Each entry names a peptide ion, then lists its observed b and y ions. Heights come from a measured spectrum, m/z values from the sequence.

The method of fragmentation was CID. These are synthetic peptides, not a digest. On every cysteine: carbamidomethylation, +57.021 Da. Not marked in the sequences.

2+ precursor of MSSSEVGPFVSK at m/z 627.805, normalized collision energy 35
> 1108.498 94 <b11>
> 1036.531 1000 <y10>
> 1021.466 500 <b10>
> 949.499 266 <y9>
> 922.398 109 <b9>
> 862.467 266 <y8>
> 775.329 47 <b8>
> 733.424 547 <y7>
> 678.276 94 <b7>
> 634.356 938 <y6>
> 621.255 156 <b6>
> 577.334 312 <y5>
> 562.285 47 <y11++>
> 522.186 266 <b5>
> 518.769 47 <y10++>
> 480.282 47 <y4>
> 431.737 31 <y8++>
> 393.144 62 <b4>
> 367.216 31 <y7++>
> 333.213 94 <y3>
> 306.112 78 <b3>
> 234.145 266 <y2>
> 219.080 172 <b2>

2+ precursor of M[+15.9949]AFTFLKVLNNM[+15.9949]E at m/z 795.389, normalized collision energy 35
> 1371.698 60 <y11>
> 1295.682 70 <b11>
> 1224.629 240 <y10>
> 1181.639 200 <b10>
> 1123.582 150 <y9>
> 1067.596 1000 <b9>
> 976.513 240 <y8>
> 954.512 330 <b8>
> 863.429 320 <y7>
> 855.443 110 <b7>
> 735.334 170 <y6>
> 727.348 210 <b6>
> 721.862 200 <b12++>
> 686.352 40 <y11++>
> 648.344 70 <b11++>
> 636.266 210 <y5>
> 614.264 70 <b5>
> 591.323 10 <b10++>
> 562.294 20 <y9++>
> 523.182 420 <y4>
> 488.760 80 <y8++>
> 467.196 50 <b4>
> 409.139 130 <y3>
> 366.148 90 <b3>
> 295.096 90 <y2>

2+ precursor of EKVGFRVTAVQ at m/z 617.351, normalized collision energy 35
> 1104.652 20 <y10>
> 1087.626 1000 <b10>
> 988.557 270 <b9>
> 976.557 860 <y9>
> 917.520 200 <b8>
> 877.489 850 <y8>
> 820.468 120 <y7>
> 816.473 170 <b7>
> 717.404 60 <b6>
> 673.399 180 <y6>
> 561.303 210 <b5>
> 552.830 490 <y10++>
> 544.317 930 <b10++>
> 517.298 140 <y5>
> 494.782 170 <b9++>
> 459.264 70 <b8++>
> 439.248 40 <y8++>
> 418.230 70 <y4>
> 414.235 70 <b4>
> 410.737 230 <y7++>
> 359.206 20 <b6++>
> 357.213 400 <b3>
> 317.182 70 <y3>
> 281.155 20 <b5++>
> 258.145 140 <b2>
> 246.145 180 <y2>

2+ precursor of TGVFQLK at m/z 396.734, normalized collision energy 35
> 691.414 150 <y6>
> 646.356 40 <b6>
> 634.392 480 <y5>
> 535.324 1000 <y4>
> 533.272 20 <b5>
> 405.213 10 <b4>
> 388.255 190 <y3>
> 346.211 20 <y6++>
> 317.700 150 <y5++>
> 260.197 50 <y2>
> 258.145 230 <b3>
> 159.076 210 <b2>
> 147.113 40 <y1>